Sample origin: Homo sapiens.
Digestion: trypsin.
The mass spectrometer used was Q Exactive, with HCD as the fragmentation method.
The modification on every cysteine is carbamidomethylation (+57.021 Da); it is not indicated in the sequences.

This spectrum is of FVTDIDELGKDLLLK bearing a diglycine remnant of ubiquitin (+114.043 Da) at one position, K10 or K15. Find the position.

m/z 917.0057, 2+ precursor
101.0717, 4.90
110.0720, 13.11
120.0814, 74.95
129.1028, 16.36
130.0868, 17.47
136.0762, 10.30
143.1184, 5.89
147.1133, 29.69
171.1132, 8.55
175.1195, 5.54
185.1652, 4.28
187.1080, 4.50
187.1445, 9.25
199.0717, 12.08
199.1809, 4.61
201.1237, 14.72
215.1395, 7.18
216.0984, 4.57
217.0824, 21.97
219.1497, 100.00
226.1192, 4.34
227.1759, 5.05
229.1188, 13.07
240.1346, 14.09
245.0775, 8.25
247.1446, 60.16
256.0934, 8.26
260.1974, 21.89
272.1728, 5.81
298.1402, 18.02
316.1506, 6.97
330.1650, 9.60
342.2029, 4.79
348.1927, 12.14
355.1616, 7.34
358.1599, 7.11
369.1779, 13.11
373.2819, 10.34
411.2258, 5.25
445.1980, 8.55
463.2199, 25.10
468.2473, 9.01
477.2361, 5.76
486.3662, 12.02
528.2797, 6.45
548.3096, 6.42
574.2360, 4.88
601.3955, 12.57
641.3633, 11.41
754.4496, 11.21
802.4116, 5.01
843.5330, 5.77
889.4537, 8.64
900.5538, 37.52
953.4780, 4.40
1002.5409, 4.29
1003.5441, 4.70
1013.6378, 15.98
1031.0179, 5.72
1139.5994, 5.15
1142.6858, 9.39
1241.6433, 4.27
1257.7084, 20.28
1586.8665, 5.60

K10 is the modified position, so the peptide reads FVTDIDELGK[GG]DLLLK. The observation of y1 at 147.1133, y2 at 260.1974 and y5 at 601.3955 is consistent with K10 and inconsistent with K15.

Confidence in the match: almost certain
Peaks accounted for: {"immonium F": 120.0814, "y1-H2O": 129.1028, "y1-NH3": 130.0868, "internal-LG-CO": 143.1184, "y1": 147.1133, "internal-LG": 171.1132, "internal-TD-H2O": 199.0717, "internal-LL-CO": 199.1809, "internal-VT": 201.1237, "internal-TD": 217.0824, "a2": 219.1497, "internal-LL": 227.1759, "internal-DI": 229.1188, "internal-DE": 245.0775, "b2": 247.1446, "y2": 260.1974, "internal-VTD-H2O": 298.1402, "internal-VTD": 316.1506, "internal-TDI": 330.1650, "internal-DLL": 342.2029, "b3": 348.1927, "internal-IDE": 358.1599, "y3": 373.2819, "b4": 463.2199, "y4": 486.3662, "internal-LGK[GG]D": 528.2797, "y5": 601.3955, "y6": 843.5330, "y7": 900.5538, "y8": 1013.6378, "y9": 1142.6858, "y10": 1257.7084, "y13": 1586.8665}